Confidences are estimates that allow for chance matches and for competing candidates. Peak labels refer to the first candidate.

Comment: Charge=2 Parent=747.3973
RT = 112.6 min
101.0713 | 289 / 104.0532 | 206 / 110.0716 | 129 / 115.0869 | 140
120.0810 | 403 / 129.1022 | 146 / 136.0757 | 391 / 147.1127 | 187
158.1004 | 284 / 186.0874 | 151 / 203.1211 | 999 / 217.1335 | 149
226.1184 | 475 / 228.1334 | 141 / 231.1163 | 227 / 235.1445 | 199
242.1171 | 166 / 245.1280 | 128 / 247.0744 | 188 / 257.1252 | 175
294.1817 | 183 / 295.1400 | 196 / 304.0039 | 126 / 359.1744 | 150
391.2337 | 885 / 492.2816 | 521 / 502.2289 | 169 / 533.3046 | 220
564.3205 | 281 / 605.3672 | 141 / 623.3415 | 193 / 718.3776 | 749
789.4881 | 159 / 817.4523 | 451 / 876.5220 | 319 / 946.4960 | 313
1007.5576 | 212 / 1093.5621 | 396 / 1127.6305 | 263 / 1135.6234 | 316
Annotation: 147.1127 is y1 | 294.1817 is y2 | 391.2337 is y3 | 492.2816 is y4 | 605.3672 is y5 | 789.4881 is y7 | 876.5220 is y8 | 1007.5576 is y9 | 1135.6234 is y11 | 231.1163 is b2 | 359.1744 is b3 | 129.1022 is y1-H2O | 623.3415 is y12-H2O 2+ | 203.1211 is a2 | 186.0874 is QG internal | 217.1335 is PF-CO internal | 228.1334 is VQ internal | 245.1280 is PF internal | 257.1252 is QGA internal | 101.0713 is immonium Q | 104.0532 is immonium M | 120.0810 is immonium F
Suggested sequence: MVQGAMSALITPFK
Conf.: 0.99
PTMs: none; Chemical formula: C67H112N16O18S2; Monoisotopic mass: 1492.7782 Da; Bonds covered: 10 of 13; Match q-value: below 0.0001; Neutral mass: 1492.780 Da; Residues the ladder does not order: M1-V2, G4-A5, A8-L9

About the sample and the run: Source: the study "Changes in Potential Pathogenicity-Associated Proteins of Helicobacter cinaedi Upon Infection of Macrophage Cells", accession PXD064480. The sample under study is from Helicobacter cinaedi CCUG 18818 = ATCC BAA-847. The sample: strain: ATCC BAA-847. Cleavage enzyme: trypsin. For these measurements the instrument was Q Exactive HF.